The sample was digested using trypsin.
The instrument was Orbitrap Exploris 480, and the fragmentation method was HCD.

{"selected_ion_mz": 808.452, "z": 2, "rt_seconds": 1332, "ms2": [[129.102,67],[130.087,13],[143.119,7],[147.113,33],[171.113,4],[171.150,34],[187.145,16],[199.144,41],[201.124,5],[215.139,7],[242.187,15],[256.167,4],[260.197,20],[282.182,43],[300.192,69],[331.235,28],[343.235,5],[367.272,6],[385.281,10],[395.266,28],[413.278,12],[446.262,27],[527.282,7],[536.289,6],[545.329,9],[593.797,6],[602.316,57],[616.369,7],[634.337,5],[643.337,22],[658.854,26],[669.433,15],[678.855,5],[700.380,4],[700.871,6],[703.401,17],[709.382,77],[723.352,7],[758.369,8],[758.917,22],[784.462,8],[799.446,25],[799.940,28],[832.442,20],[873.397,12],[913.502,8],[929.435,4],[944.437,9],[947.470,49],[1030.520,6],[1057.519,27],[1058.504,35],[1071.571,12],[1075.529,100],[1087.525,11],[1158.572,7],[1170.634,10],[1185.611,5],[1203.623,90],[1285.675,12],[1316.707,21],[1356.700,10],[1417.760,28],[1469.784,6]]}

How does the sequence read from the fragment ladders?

A neutral mass of 1614.889 Da follows from the precursor at m/z 808.452 with charge 2+.

With water plus a proton (19.018) as the starting point, the y ladder from the C-terminus reads:
y1 147.113: +128.095 = K
y2 260.197: +113.084 = L/I
y3 331.235: +71.038 = A
y4 446.262: +115.027 = D
y5 545.329: +99.067 = V
y6 616.369: +71.040 = A
y7 703.401: +87.032 = S
y8 832.442: +129.041 = E
y9 947.470: +115.028 = D
y10 1075.529: +128.059 = Q
y11 1203.623: +128.094 = K
y12 1316.707: +113.084 = L/I
y13 1417.760: +101.053 = T
Delta mass, final y ion to intact peptide (MH+): 198.14 = a mass that would fit V + V

With a proton (1.007) as the starting point, the b ladder from the N-terminus reads:
b2 199.144: +198.137 = a mass that would fit V + V
b3 300.192: +101.048 = T
b4 413.278: +113.086 = L/I
b6 669.433: +256.155 = maybe K + Q; order not shown
b7 784.462: +115.029 = D
b8 913.502: +129.040 = E
b10 1071.571: +158.069 = maybe A + S, or G + T; order not shown
b11 1170.634: +99.063 = V
b12 1285.675: +115.041 = D
b13 1356.700: +71.025 = A
b14 1469.784: +113.084 = L/I
Last b -> MH+ - H2O (whole peptide): 128.10 = K

Reading, N- to C-terminus: [198.137 Da]TLKQDESAVDALK (unresolved stretches are given as masses). Read L as L or I.

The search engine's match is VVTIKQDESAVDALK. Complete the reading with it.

The gap of 198.137 is VV, calculated 198.137.
Its calculated mass is 1614.883 Da, and the precursor gives 1614.889.

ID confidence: 0.99
Peak labels: 1075.529 [y(10)], 1203.623 [y(11)], 709.382 [y(13)++], 300.192 [b(3)], 129.102 [y(1)-H2O], 602.316 [y(11)++], 947.470 [y(9)], 282.182 [b(3)-H2O], 199.144 [b(2)], 1058.504 [y(10)-NH3], 171.150 [a(2)], 147.113 [y(1)], 331.235 [y(3)], 395.266 [b(4)-H2O], 1417.760 [y(13)], 799.940 [parent-NH3++], 1057.519 [y(10)-H2O], 446.262 [y(4)], 658.854 [y(12)++], 799.446 [parent-H2O++], 758.917 [y(14)++], 643.337 [b(12)++], 1316.707 [y(12)], 832.442 [y(8)], 260.197 [y(2)], 703.401 [y(7)], 187.145 [TI-CO internal], 242.187 [y(2)-H2O], 669.433 [b(6)], 130.087 [y(1)-NH3], 1285.675 [b(12)], 1071.571 [b(10)], 413.278 [b(4)], 385.281 [a(4)], 1170.634 [b(11)], 1356.700 [b(13)], 545.329 [y(5)], 784.462 [b(7)], 913.502 [b(8)], 616.369 [y(6)], 215.139 [TI internal], 527.282 [b(10)-H2O++], 143.119 [AV-CO internal], 536.289 [b(10)++], 1469.784 [b(14)], 700.871 [y(13)-NH3++], 593.797 [y(11)-NH3++], 343.235 [TIK internal], 678.855 [b(13)++], 1185.611 [y(11)-H2O], 634.337 [b(12)-H2O++], 201.124 [VT internal], 700.380 [y(13)-H2O++], 171.113 [AV internal]